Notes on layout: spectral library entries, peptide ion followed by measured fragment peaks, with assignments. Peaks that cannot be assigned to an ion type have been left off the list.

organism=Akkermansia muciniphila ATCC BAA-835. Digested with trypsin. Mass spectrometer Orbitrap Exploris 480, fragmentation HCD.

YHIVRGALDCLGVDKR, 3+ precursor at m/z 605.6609
110.071	11	H immonium
136.076	9	Y immonium
175.119	19	y1
273.135	15	a2
301.130	56	b2
303.214	67	y2
399.224	7	b7(2+)
414.214	9	b3
513.285	18	b4
551.307	51	y15(3+)
564.784	19	b10(2+)
565.292	7	y11-NH3(2+)
574.333	28	y5
649.848	8	b12(2+)
687.418	7	y6
701.386	30	y13(2+)
757.928	100	y14(2+)
790.428	17	y7
826.460	8	y15(2+)
905.457	10	y8
1128.565	9	b10
Posterior probability: 99%